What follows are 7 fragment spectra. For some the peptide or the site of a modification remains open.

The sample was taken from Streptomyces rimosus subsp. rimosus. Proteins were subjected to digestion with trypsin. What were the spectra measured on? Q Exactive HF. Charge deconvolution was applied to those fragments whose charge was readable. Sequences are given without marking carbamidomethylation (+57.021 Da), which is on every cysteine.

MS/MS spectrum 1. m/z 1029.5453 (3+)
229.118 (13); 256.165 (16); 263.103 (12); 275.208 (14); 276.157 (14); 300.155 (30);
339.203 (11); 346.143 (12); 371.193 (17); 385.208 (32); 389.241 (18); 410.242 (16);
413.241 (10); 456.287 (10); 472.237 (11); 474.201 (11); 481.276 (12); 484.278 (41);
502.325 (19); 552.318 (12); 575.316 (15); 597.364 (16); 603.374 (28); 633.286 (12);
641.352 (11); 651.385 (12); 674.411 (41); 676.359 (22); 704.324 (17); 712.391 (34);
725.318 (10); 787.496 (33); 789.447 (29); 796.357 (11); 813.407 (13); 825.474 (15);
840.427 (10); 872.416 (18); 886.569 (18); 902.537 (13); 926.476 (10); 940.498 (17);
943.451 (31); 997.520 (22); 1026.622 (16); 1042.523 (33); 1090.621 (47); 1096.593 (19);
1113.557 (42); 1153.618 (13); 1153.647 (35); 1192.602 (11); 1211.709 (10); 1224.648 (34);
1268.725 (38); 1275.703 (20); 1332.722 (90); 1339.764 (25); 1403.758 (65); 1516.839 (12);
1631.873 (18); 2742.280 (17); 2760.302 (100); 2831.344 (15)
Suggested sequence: AIAEVLDLDGVGAMVDIAGGQGM[+15.9949]VLATLLEK selected as M+1 (confidence 99%)
PTMs: oxidation on M23 | Elemental formula: C134H229N33O45S2 | Order taken from the database: A1-A3, M14-V15, G20-Q21, G22-M23, E30-K31
Annotated peaks:
229.118 (13) int(EV); 256.165 (16) b(3); 263.103 (12) ?; 275.208 (14) ?; 276.157 (14) y(2); 300.155 (30) int(AEV);
339.203 (11) ?; 346.143 (12) int(MVD); 371.193 (17) ?; 385.208 (32) b(4); 389.241 (18) y(3); 410.242 (16) ?;
413.241 (10) int(IAEV); 456.287 (10) ?; 472.237 (11) ?; 474.201 (11) ?; 481.276 (12) ?; 484.278 (41) b(5);
502.325 (19) y(4); 552.318 (12) ?; 575.316 (15) ?; 597.364 (16) b(6); 603.374 (28) y(5); 633.286 (12) ?;
641.352 (11) ?; 651.385 (12) ?; 674.411 (41) y(6); 676.359 (22) ?; 704.324 (17) ?; 712.391 (34) b(7);
725.318 (10) ?; 787.496 (33) y(7); 789.447 (29) ?; 796.357 (11) ?; 813.407 (13) ?; 825.474 (15) b(8);
840.427 (10) ?; 872.416 (18) ?; 886.569 (18) y(8); 902.537 (13) ?; 926.476 (10) ?; 940.498 (17) b(9);
943.451 (31) ?; 997.520 (22) b(10); 1026.622 (16) y(10)-CH4SO; 1042.523 (33) ?; 1090.621 (47) y(10); 1096.593 (19) b(11);
1113.557 (42) ?; 1153.618 (13) b(12); 1153.647 (35) ?; 1192.602 (11) ?; 1211.709 (10) y(12)-CH4SO; 1224.648 (34) b(13);
1268.725 (38) y(13)-CH4SO; 1275.703 (20) y(12); 1332.722 (90) y(13); 1339.764 (25) y(14)-CH4SO; 1403.758 (65) y(14); 1516.839 (12) y(15);
1631.873 (18) y(16); 2742.280 (17) ?; 2760.302 (100) ?; 2831.344 (15) ?

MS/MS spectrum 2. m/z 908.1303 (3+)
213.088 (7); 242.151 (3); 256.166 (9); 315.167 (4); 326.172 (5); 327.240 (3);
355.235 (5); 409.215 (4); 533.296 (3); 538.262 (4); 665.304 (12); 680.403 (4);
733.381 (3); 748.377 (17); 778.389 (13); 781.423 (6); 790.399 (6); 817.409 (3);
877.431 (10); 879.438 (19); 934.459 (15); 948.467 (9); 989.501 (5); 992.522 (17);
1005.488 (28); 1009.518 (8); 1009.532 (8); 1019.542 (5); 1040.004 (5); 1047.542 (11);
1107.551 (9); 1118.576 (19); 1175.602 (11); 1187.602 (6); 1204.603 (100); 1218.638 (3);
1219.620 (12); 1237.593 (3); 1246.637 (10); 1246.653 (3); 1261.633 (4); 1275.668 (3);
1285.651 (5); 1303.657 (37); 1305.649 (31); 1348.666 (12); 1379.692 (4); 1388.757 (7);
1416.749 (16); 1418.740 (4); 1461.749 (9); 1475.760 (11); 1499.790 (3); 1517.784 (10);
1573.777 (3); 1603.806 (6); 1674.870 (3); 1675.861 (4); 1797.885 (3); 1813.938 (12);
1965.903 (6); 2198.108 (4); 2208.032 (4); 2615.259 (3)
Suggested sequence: KDAPAAGHWLAGAGITPDLTLCSTAAR selected as M+1 (confidence 99%)
PTMs: only the fixed ones | Elemental formula: C118H189N35O37S | Order taken from the database: K1-A3, P4-H8, C22-R27
Annotated peaks:
213.088 (7) int(PD); 242.151 (3) int(LAG); 256.166 (9) ?; 315.167 (4) b(3); 326.172 (5) int(PDL); 327.240 (3) ?;
355.235 (5) ?; 409.215 (4) ?; 533.296 (3) ?; 538.262 (4) ?; 665.304 (12) y(6); 680.403 (4) ?;
733.381 (3) ?; 748.377 (17) b(8); 778.389 (13) y(7); 781.423 (6) ?; 790.399 (6) ?; 817.409 (3) ?;
877.431 (10) ?; 879.438 (19) y(8); 934.459 (15) b(9); 948.467 (9) ?; 989.501 (5) ?; 992.522 (17) y(9);
1005.488 (28) ?; 1009.518 (8) ?; 1009.532 (8) ?; 1019.542 (5) a(10); 1040.004 (5) ?; 1047.542 (11) b(10);
1107.551 (9) y(10); 1118.576 (19) b(11); 1175.602 (11) b(12); 1187.602 (6) ?; 1204.603 (100) y(11); 1218.638 (3) a(13);
1219.620 (12) ?; 1237.593 (3) ?; 1246.637 (10) b(13); 1246.653 (3) ?; 1261.633 (4) ?; 1275.668 (3) a(14);
1285.651 (5) b(14)-H2O; 1303.657 (37) b(14); 1305.649 (31) y(12); 1348.666 (12) ?; 1379.692 (4) ?; 1388.757 (7) a(15);
1416.749 (16) b(15); 1418.740 (4) y(13); 1461.749 (9) ?; 1475.760 (11) y(14); 1499.790 (3) b(16)-H2O; 1517.784 (10) b(16);
1573.777 (3) ?; 1603.806 (6) y(16); 1674.870 (3) y(17); 1675.861 (4) y(17) iso1; 1797.885 (3) ?; 1813.938 (12) ?;
1965.903 (6) ?; 2198.108 (4) ?; 2208.032 (4) ?; 2615.259 (3) ?

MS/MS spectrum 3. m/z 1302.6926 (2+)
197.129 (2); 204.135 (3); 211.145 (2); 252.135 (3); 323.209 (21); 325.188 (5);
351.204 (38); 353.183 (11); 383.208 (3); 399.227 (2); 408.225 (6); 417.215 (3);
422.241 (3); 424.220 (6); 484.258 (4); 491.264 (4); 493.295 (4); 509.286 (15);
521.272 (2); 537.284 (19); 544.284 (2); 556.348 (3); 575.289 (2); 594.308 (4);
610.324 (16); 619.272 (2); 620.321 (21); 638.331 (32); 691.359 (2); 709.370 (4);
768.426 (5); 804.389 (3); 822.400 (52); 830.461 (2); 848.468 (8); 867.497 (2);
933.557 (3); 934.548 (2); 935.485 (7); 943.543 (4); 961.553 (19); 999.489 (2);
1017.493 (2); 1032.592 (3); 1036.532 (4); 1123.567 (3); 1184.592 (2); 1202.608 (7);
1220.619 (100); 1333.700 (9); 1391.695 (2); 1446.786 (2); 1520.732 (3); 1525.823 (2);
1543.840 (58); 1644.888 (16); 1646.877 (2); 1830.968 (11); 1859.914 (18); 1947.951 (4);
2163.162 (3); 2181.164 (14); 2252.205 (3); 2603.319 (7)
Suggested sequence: VN[-17.0265]GVAPGPVWTPLIPSTLPDTTGFGK (confidence 70%)
Annotated peaks:
197.129 (2) int(PV); 204.135 (3) y(2); 211.145 (2) int(PL); 252.135 (3) int(PGP); 323.209 (21) ?; 325.188 (5) a(4);
351.204 (38) y(3); 353.183 (11) b(4); 383.208 (3) int(PVW); 399.227 (2) int(IPST); 408.225 (6) y(4); 417.215 (3) ?;
422.241 (3) ?; 424.220 (6) b(5); 484.258 (4) int(PVWT); 491.264 (4) y(5)-H2O; 493.295 (4) ?; 509.286 (15) ?;
521.272 (2) b(6); 537.284 (19) int(PGPVW); 544.284 (2) ?; 556.348 (3) ?; 575.289 (2) ?; 594.308 (4) ?;
610.324 (16) y(6); 619.272 (2) int(PDTTGF); 620.321 (21) ?; 638.331 (32) int(PGPVWT); 691.359 (2) ?; 709.370 (4) ?;
768.426 (5) ?; 804.389 (3) y(8)-H2O; 822.400 (52) y(8); 830.461 (2) ?; 848.468 (8) ?; 867.497 (2) ?;
933.557 (3) ?; 934.548 (2) ?; 935.485 (7) y(9); 943.543 (4) ?; 961.553 (19) ?; 999.489 (2) ?;
1017.493 (2) ?; 1032.592 (3) ?; 1036.532 (4) y(10); 1123.567 (3) y(11); 1184.592 (2) ?; 1202.608 (7) y(12)-H2O;
1220.619 (100) y(12); 1333.700 (9) y(13); 1391.695 (2) ?; 1446.786 (2) y(14); 1520.732 (3) ?; 1525.823 (2) y(15)-H2O;
1543.840 (58) y(15); 1644.888 (16) y(16); 1646.877 (2) ?; 1830.968 (11) y(17); 1859.914 (18) ?; 1947.951 (4) ?;
2163.162 (3) y(21)-H2O; 2181.164 (14) y(21); 2252.205 (3) y(22); 2603.319 (7) ?

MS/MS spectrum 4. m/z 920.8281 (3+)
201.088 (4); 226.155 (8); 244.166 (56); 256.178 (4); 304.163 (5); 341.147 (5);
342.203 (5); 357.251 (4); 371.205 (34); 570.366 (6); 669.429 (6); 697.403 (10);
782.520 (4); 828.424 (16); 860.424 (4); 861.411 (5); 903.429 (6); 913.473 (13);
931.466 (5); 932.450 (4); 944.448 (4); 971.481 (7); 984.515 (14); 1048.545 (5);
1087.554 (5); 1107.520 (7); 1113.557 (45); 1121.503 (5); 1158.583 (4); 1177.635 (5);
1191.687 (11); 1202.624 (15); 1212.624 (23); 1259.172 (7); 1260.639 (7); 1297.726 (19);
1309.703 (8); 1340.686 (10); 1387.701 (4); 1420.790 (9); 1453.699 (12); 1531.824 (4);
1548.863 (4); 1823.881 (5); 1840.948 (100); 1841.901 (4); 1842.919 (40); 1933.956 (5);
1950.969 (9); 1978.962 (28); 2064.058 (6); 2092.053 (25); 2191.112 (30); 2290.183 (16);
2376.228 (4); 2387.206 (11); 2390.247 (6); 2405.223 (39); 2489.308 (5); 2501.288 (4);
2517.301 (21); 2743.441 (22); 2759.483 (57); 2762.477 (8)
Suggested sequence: RVN[+0.9840]GLGVSEAEVQTQGTNHIVVNIPK (confidence 98%)
PTMs: deamidation on N3 | Elemental formula: C118H198N36O40 | Error: +2.1 ppm | Order taken from the database: R1-V2, G4-V7, S8-E9, T14-Q15, G16-N18, P25-K26
Annotated peaks:
201.088 (4) int(EA); 226.155 (8) y(2)-H2O; 244.166 (56) y(2); 256.178 (4) b(2); 304.163 (5) ?; 341.147 (5) ?;
342.203 (5) ?; 357.251 (4) y(3); 371.205 (34) b(3); 570.366 (6) y(5); 669.429 (6) y(6); 697.403 (10) b(7);
782.520 (4) y(7); 828.424 (16) ?; 860.424 (4) ?; 861.411 (5) ?; 903.429 (6) ?; 913.473 (13) b(9);
931.466 (5) ?; 932.450 (4) ?; 944.448 (4) ?; 971.481 (7) ?; 984.515 (14) b(10); 1048.545 (5) ?;
1087.554 (5) b(21)-NH3 2+; 1107.520 (7) ?; 1113.557 (45) b(11); 1121.503 (5) ?; 1158.583 (4) ?; 1177.635 (5) ?;
1191.687 (11) y(11); 1202.624 (15) b(23) 2+; 1212.624 (23) b(12); 1259.172 (7) b(24) 2+; 1260.639 (7) ?; 1297.726 (19) ?;
1309.703 (8) ?; 1340.686 (10) b(13); 1387.701 (4) ?; 1420.790 (9) y(13); 1453.699 (12) ?; 1531.824 (4) y(14)-NH3;
1548.863 (4) y(14); 1823.881 (5) b(18)-H2O; 1840.948 (100) ?; 1841.901 (4) b(18); 1842.919 (40) ?; 1933.956 (5) ?;
1950.969 (9) a(19); 1978.962 (28) b(19); 2064.058 (6) y(19); 2092.053 (25) b(20); 2191.112 (30) b(21); 2290.183 (16) b(22);
2376.228 (4) ?; 2387.206 (11) b(23)-NH3; 2390.247 (6) y(23); 2405.223 (39) ?; 2489.308 (5) a(24); 2501.288 (4) ?;
2517.301 (21) b(24); 2743.441 (22) ?; 2759.483 (57) ?; 2762.477 (8) ?

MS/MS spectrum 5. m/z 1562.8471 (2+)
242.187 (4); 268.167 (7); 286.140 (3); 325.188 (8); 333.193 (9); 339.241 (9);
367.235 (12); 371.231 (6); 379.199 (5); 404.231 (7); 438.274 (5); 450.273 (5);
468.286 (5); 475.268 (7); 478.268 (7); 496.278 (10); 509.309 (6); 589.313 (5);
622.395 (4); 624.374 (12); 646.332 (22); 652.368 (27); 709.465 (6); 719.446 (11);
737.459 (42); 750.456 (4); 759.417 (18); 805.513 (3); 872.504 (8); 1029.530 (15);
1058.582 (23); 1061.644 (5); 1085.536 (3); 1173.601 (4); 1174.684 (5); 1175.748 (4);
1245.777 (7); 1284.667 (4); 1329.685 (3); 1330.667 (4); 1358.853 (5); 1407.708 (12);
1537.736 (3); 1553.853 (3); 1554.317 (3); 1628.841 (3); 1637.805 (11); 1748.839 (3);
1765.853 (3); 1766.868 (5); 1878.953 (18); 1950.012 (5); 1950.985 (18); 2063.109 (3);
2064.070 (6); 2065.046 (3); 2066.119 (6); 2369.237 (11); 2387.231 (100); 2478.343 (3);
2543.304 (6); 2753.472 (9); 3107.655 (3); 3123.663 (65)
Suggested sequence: IKEPLGVPNLLALQTESFDWLLGNAAWK selected as M+1 (confidence 99%)
PTMs: none | Elemental formula: C147H227N35O40 | Order taken from the database: I1-K2, G6-V7, P8-L10, T15-E16, S17-F18, W27-K28
Annotated peaks:
242.187 (4) b(2); 268.167 (7) int(PLG); 286.140 (3) ?; 325.188 (8) int(PNL); 333.193 (9) y(2); 339.241 (9) ?;
367.235 (12) int(PLGV); 371.231 (6) b(3); 379.199 (5) ?; 404.231 (7) y(3); 438.274 (5) int(PNLL); 450.273 (5) b(4)-H2O;
468.286 (5) b(4); 475.268 (7) y(4); 478.268 (7) ?; 496.278 (10) ?; 509.309 (6) int(PNLLA); 589.313 (5) y(5);
622.395 (4) int(PNLLAL); 624.374 (12) ?; 646.332 (22) y(6); 652.368 (27) ?; 709.465 (6) a(7); 719.446 (11) b(7)-H2O;
737.459 (42) b(7); 750.456 (4) ?; 759.417 (18) y(7); 805.513 (3) ?; 872.504 (8) y(8); 1029.530 (15) ?;
1058.582 (23) y(9); 1061.644 (5) b(10); 1085.536 (3) ?; 1173.601 (4) y(10); 1174.684 (5) ?; 1175.748 (4) ?;
1245.777 (7) b(12); 1284.667 (4) ?; 1329.685 (3) ?; 1330.667 (4) ?; 1358.853 (5) b(13); 1407.708 (12) y(12);
1537.736 (3) ?; 1553.853 (3) parent-NH3 2+; 1554.317 (3) ?; 1628.841 (3) ?; 1637.805 (11) y(14); 1748.839 (3) y(15)-NH3;
1765.853 (3) y(15); 1766.868 (5) y(15) iso1; 1878.953 (18) y(16); 1950.012 (5) y(17); 1950.985 (18) ?; 2063.109 (3) ?;
2064.070 (6) ?; 2065.046 (3) ?; 2066.119 (6) b(19); 2369.237 (11) y(21)-H2O; 2387.231 (100) y(21); 2478.343 (3) b(22);
2543.304 (6) y(23); 2753.472 (9) y(25); 3107.655 (3) ?; 3123.663 (65) ?

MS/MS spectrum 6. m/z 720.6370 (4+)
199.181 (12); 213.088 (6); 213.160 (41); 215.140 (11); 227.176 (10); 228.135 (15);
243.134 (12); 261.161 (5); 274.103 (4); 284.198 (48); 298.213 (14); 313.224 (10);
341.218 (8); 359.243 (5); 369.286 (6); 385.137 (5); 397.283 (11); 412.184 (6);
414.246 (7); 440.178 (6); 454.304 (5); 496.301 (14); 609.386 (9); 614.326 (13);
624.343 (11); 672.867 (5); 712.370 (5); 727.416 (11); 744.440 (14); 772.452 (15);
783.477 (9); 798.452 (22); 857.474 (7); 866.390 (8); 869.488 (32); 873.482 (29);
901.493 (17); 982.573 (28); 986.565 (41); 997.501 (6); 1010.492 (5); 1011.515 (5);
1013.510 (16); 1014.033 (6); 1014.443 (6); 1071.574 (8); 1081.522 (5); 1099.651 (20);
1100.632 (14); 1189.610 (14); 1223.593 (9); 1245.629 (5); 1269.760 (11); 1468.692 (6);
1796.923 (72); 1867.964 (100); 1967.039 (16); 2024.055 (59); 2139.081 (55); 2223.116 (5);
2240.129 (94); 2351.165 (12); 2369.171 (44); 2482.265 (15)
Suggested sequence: VLALLETDGVAPRPCGSAGLEYLHIAR selected as M+1 (confidence 99%)
PTMs: only the fixed ones | Elemental formula: C127H208N36O38S | Order taken from the database: V1-L2, P12-L20, I25-R27
Annotated peaks:
199.181 (12) int(LL-CO); 213.088 (6) ?; 213.160 (41) b(2); 215.140 (11) int(LE-CO); 227.176 (10) int(LL); 228.135 (15) int(GVA);
243.134 (12) int(LE); 261.161 (5) ?; 274.103 (4) int(TDG); 284.198 (48) b(3); 298.213 (14) int(LAL); 313.224 (10) ?;
341.218 (8) ?; 359.243 (5) y(3); 369.286 (6) a(4); 385.137 (5) ?; 397.283 (11) b(4); 412.184 (6) ?;
414.246 (7) ?; 440.178 (6) ?; 454.304 (5) ?; 496.301 (14) y(4); 609.386 (9) y(5); 614.326 (13) ?;
624.343 (11) ?; 672.867 (5) ?; 712.370 (5) ?; 727.416 (11) ?; 744.440 (14) ?; 772.452 (15) y(6);
783.477 (9) ?; 798.452 (22) ?; 857.474 (7) ?; 866.390 (8) ?; 869.488 (32) ?; 873.482 (29) ?;
901.493 (17) y(7); 982.573 (28) ?; 986.565 (41) ?; 997.501 (6) ?; 1010.492 (5) ?; 1011.515 (5) ?;
1013.510 (16) ?; 1014.033 (6) ?; 1014.443 (6) ?; 1071.574 (8) ?; 1081.522 (5) ?; 1099.651 (20) ?;
1100.632 (14) ?; 1189.610 (14) ?; 1223.593 (9) ?; 1245.629 (5) ?; 1269.760 (11) ?; 1468.692 (6) ?;
1796.923 (72) y(16); 1867.964 (100) y(17); 1967.039 (16) y(18); 2024.055 (59) y(19); 2139.081 (55) y(20); 2223.116 (5) y(21)-NH3;
2240.129 (94) y(21); 2351.165 (12) y(22)-H2O; 2369.171 (44) y(22); 2482.265 (15) y(23)

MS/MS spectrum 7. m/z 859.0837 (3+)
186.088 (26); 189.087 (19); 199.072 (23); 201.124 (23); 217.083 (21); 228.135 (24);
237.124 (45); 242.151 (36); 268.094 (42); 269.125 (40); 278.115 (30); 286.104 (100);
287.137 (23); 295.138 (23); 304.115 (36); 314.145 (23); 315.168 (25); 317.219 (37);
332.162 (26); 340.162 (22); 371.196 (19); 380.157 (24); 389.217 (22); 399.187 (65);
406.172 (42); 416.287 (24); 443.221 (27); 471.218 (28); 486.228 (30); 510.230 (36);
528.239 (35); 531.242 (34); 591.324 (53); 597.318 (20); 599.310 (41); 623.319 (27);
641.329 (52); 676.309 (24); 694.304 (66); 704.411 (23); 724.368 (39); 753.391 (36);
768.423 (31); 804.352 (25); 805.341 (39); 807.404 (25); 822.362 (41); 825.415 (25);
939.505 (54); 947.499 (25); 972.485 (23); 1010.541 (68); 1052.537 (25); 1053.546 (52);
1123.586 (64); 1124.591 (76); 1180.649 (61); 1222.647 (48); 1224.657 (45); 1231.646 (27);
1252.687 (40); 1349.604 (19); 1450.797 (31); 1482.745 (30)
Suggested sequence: DTSINYQPTGSGAGITTFLQGQTAF (confidence 90%)
PTMs: none | Elemental formula: C113H171N29O40 | Error: +2.1 ppm | Order taken from the database: D1-T2, I4-N5, P8-G14, I15-T23, A24-F25
Annotated peaks:
186.088 (26) int(GAG); 189.087 (19) a(2); 199.072 (23) b(2)-H2O; 201.124 (23) ?; 217.083 (21) b(2); 228.135 (24) ?;
237.124 (45) y(2); 242.151 (36) int(AGI); 268.094 (42) ?; 269.125 (40) int(GQT-H2O); 278.115 (30) ?; 286.104 (100) b(3)-H2O;
287.137 (23) int(GQT); 295.138 (23) ?; 304.115 (36) b(3); 314.145 (23) int(QGQ); 315.168 (25) int(SIN); 317.219 (37) ?;
332.162 (26) ?; 340.162 (22) ?; 371.196 (19) ?; 380.157 (24) ?; 389.217 (22) int(FLQ); 399.187 (65) b(4)-H2O;
406.172 (42) int(NYQ); 416.287 (24) ?; 443.221 (27) ?; 471.218 (28) int(PTGSGA); 486.228 (30) ?; 510.230 (36) ?;
528.239 (35) ?; 531.242 (34) b(5); 591.324 (53) ?; 597.318 (20) ?; 599.310 (41) ?; 623.319 (27) ?;
641.329 (52) ?; 676.309 (24) ?; 694.304 (66) b(6); 704.411 (23) ?; 724.368 (39) ?; 753.391 (36) ?;
768.423 (31) ?; 804.352 (25) b(7)-H2O; 805.341 (39) b(7)-NH3; 807.404 (25) ?; 822.362 (41) b(7); 825.415 (25) ?;
939.505 (54) ?; 947.499 (25) ?; 972.485 (23) ?; 1010.541 (68) ?; 1052.537 (25) ?; 1053.546 (52) ?;
1123.586 (64) ?; 1124.591 (76) ?; 1180.649 (61) ?; 1222.647 (48) ?; 1224.657 (45) ?; 1231.646 (27) ?;
1252.687 (40) ?; 1349.604 (19) b(14); 1450.797 (31) ?; 1482.745 (30) ?